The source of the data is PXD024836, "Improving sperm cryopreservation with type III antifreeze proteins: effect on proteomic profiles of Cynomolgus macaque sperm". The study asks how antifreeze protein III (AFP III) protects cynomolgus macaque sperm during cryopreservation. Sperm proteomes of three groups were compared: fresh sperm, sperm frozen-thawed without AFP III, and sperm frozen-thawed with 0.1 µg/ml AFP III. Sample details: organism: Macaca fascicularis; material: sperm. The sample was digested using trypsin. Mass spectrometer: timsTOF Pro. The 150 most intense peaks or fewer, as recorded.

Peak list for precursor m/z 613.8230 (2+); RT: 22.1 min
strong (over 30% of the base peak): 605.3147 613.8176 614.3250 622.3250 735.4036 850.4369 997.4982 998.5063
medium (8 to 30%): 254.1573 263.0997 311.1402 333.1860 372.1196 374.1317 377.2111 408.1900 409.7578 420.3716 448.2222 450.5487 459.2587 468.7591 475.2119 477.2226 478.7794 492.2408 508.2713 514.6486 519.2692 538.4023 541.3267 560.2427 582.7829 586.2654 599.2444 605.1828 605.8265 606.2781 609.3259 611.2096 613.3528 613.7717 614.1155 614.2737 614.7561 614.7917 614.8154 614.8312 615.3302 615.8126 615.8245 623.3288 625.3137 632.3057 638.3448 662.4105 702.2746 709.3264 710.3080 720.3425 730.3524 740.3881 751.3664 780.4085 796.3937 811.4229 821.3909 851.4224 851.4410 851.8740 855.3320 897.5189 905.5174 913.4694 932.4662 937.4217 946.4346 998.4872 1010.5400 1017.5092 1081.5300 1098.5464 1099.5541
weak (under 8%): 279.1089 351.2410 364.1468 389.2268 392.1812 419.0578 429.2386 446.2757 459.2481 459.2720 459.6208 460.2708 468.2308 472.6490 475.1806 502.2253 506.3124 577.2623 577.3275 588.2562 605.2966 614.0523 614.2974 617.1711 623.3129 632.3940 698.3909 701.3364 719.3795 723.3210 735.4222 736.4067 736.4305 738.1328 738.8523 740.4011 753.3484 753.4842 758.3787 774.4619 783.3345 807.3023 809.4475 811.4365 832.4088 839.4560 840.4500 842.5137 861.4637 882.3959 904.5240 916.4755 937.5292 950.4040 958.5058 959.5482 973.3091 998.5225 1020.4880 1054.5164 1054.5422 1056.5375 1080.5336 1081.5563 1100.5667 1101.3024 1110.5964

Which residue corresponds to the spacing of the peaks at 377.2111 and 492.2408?
The two peaks differ by 115.0297; this matches aspartate (D), residue mass 115.0269.

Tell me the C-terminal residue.
Arginine (R)

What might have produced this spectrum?
KTFDLYANVR
Est. probability: 0.99

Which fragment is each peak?
- 997.4982: y8+
- 622.3250: y5+
- 998.5063: y8+ iso1
- 850.4369: y7+
- 735.4036: y6+
- 605.3147: p-NH3++
- 1098.5464: y9+
- 623.3288: y5+ iso1
- 851.4410: y7+ iso1
- 1099.5541: y9+ iso1
- 1081.5300: y9-NH3+
- 492.2408: b4+
- 377.2111: b3+
- 751.3664: b6-NH3+
- 475.2119: b4-NH3+
- 364.1468: int(TFD)
- 832.4088: y7-H2O+
- 605.2966: y5-NH3+
- 459.2720: y4+
- 468.2308: b8-H2O++
- 1100.5667: y9+ iso2
- 736.4067: y6+ iso1
- 1080.5336: y9-H2O+

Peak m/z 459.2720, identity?
What appears at m/z 459.2720 is y4+, namely the last 4 residues (ANVR), charge 1+.

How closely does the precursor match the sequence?
The mass error is -11.5 ppm, as the calculated m/z is 613.8300.

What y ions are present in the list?
y4, y5, y6, y7, y8 and y9.

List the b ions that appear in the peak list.
b3 and b4.